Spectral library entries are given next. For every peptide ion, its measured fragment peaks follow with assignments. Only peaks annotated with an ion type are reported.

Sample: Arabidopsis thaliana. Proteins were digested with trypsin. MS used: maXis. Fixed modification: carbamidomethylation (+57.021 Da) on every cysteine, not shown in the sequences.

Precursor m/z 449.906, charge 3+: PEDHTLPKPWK
281.620,68(b(5)-H2O++) 430.243,999(y(3)+) 483.183,70(internal-EDHT) 558.335,137(y(4)+) 561.318,98(y(9)++)
562.229,249(b(5)-H2O+) 580.239,321(b(5)+) 655.395,185(y(5)+) 675.308,107(b(6)-H2O+) 768.483,74(y(6)+)
How sure: 99%

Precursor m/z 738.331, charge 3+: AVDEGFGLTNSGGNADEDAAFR
286.139,149(b(3)+) 322.187,126(y(2)+) 393.222,179(y(3)+) 464.262,402(y(4)+) 472.209,132(b(5)+)
579.285,568(y(5)+) 591.277,152(a(6)+) 619.273,196(b(6)+) 676.291,117(b(7)+) 690.313,147(y(6)-H2O+)
703.800,131(y(14)-H2O++) 708.330,530(y(6)+) 771.360,136(b(8)-H2O+) 789.375,235(b(8)+) 823.358,999(y(7)+)
894.390,519(y(8)+) 1008.438,215(y(9)+) 1122.487,202(y(11)+)
How sure: 99%